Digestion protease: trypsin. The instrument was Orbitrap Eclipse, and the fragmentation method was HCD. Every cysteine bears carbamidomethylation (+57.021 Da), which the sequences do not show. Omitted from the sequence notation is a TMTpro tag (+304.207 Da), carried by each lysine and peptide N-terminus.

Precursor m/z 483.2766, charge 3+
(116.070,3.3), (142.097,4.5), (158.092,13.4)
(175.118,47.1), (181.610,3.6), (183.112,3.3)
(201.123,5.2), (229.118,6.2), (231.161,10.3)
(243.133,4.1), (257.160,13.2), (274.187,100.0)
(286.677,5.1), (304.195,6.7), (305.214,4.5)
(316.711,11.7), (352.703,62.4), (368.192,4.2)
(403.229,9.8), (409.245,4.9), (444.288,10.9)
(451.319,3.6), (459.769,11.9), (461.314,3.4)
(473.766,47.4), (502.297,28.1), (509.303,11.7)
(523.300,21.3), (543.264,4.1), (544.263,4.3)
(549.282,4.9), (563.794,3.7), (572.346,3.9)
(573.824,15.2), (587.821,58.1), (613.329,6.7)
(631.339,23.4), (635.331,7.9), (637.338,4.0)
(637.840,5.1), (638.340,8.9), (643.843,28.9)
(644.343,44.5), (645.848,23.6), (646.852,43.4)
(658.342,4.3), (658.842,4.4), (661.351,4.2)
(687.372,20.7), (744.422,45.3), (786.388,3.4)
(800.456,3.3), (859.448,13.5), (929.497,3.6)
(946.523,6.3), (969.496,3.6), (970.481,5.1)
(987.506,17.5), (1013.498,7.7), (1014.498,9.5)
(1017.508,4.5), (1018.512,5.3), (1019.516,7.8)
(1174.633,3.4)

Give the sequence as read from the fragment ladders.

For the precursor at m/z 483.2766 in charge state 3+, the neutral mass is 1446.808 Da.

Reading from the C-terminal end, the y series starts at water plus a proton (19.018):
y1 175.118: +156.100 = R
y2 274.187: +99.069 = V
y3 403.229: +129.042 = E
y4 502.297: +99.068 = V
y5 631.339: +129.042 = E
y6 744.422: +113.083 = L/I
y7 859.448: +115.026 = D
y8 987.506: +128.058 = Q
From the end of the y ladder to the whole peptide (MH+): 460.31 = R with the terminal +304.21

b fragments, read from the N-terminus, starting with one proton (1.007):
b1 461.314: +460.307 = R with the terminal +304.21
b? 946.523: +485.209 = a gap of unknown composition
b? 1174.633: +228.110 = a gap (could be D + L/I, or E + V, or M + P, in either order)
From the final b ion to the whole peptide (MH+ minus water): 255.17 = a gap (could be R + V, in either order)

Sequence matched: RQDLEVEVR (theoretical mass 1446.812 Da). The steps do not tell L from I, so the letters chosen there are not shown by the ladders.

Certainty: 99%
Assigned peaks:
* 158.092 = y1-NH3
* 175.118 = y1
* 201.123 = int(DL-CO)
* 229.118 = int(DL)
* 231.161 = b1 2+
* 243.133 = int(LE)
* 257.160 = y2-NH3
* 274.187 = y2
* 286.677 = b2-NH3 2+
* 305.214 = whole tag
* 352.703 = b3 2+
* 403.229 = y3
* 409.245 = b4 2+
* 461.314 = b1
* 473.766 = b5 2+
* 502.297 = y4
* 523.300 = b6 2+
* 572.346 = b2-NH3
* 587.821 = b7 2+
* 613.329 = y5-H2O
* 631.339 = y5
* 687.372 = b3-NH3
* 744.422 = y6
* 800.456 = b4-NH3
* 859.448 = y7
* 929.497 = b5-NH3
* 946.523 = b5
* 969.496 = y8-H2O
* 970.481 = y8-NH3
* 987.506 = y8
* 1174.633 = b7